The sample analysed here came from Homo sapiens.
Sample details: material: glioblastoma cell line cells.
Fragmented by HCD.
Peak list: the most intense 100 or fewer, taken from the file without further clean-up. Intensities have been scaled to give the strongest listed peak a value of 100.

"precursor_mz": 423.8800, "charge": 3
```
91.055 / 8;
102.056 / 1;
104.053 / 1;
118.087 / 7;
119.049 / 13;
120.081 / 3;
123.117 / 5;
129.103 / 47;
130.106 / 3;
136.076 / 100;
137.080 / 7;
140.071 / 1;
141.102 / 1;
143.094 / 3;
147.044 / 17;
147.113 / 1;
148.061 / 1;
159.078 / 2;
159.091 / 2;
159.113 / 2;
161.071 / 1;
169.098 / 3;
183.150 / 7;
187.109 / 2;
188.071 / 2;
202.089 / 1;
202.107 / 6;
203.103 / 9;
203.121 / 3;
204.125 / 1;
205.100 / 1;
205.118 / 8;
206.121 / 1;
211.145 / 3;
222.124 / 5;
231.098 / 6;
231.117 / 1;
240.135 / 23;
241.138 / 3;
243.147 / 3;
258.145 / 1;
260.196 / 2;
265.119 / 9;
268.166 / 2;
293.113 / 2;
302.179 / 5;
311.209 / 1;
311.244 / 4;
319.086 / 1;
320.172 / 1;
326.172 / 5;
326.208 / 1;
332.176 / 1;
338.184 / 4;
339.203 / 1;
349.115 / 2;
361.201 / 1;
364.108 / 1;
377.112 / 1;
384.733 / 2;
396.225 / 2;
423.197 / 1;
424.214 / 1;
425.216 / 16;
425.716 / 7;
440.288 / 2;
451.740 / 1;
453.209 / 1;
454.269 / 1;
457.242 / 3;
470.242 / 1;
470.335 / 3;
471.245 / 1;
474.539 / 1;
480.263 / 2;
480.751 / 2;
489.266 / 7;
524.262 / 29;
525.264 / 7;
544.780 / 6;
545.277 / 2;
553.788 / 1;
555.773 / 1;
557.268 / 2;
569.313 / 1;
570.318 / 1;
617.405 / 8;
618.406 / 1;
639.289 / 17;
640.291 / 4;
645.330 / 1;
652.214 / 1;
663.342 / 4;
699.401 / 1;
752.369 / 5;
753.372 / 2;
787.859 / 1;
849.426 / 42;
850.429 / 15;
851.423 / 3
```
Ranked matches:
1) YEKPLDYRW (prob. 99%)
Molecular formula: C61H84N14O16
From protein: E3 ubiquitin-protein ligase HECTD3 (HECTD3, Q5T447)
Location: 512-520
Species: Homo sapiens
Precursor neutral mass: 1268.618 Da
Stretches of unproven order: none
Annotated peaks: 205.100 is y1, 361.201 is y2, 524.262 is y3, 639.289 is y4, 752.369 is y5, 849.426 is y6, 489.266 is y7^2+, 553.788 is y8^2+, 293.113 is b2, 480.263 is y7-18^2+, 480.751 is y7-17^2+, 544.780 is y8-18^2+, 265.119 is a2, 183.150 is int. PL-28, 211.145 is int. PL, 240.135 is int. EK-18, 258.145 is int. EK, 320.172 is int. YR, 326.172 is int. PLD, 454.269 is int. KPLD, 102.056 is immonium E, 136.076 is immonium Y, 159.091 is immonium W, 137.080 is immonium Y M+1, 241.138 is int. EK-18 M+1, 525.264 is y3 M+1, 545.277 is y8-18^2+ M+1, 640.291 is y4 M+1, 753.372 is y5 M+1, 850.429 is y6 M+1